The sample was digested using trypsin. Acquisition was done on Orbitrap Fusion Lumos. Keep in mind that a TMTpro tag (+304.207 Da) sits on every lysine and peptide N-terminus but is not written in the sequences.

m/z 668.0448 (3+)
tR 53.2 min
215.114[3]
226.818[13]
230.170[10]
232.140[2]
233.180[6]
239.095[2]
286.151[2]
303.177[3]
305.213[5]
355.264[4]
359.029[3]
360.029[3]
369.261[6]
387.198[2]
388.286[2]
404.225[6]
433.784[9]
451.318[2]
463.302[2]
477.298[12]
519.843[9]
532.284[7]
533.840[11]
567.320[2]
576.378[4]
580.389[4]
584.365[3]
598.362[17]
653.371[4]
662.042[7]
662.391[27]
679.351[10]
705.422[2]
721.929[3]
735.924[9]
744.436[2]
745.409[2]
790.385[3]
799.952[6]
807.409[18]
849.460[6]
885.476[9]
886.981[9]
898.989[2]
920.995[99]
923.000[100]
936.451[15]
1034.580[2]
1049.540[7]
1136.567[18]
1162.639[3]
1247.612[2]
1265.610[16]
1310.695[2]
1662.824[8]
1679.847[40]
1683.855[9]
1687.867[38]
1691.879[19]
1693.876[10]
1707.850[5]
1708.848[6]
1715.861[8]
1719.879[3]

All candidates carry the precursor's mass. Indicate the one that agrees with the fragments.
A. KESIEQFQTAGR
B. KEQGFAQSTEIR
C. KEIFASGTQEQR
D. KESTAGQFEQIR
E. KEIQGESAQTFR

Candidate A, KESIEQFQTAGR. How many b and y ions match? 18 for A, 4 for B, 6 for C, 6 for D and 4 for E.

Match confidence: 99%
What each peak is:
215.11  y2-17
232.14  y2
286.15  y3-17
303.18  y3
305.21  tag ion
369.26  b1^2
387.20  y4-17
404.23  y4
433.78  b2^2
477.30  b3^2
532.28  y5
533.84  b4^2
598.36  b5^2
662.04  precursor-18^3
662.39  b6^2
679.35  y6
735.92  b7^2
790.39  y7-17
799.95  b8^2
807.41  y7
936.45  y8
1049.54  y9
1136.57  y10
1265.61  y11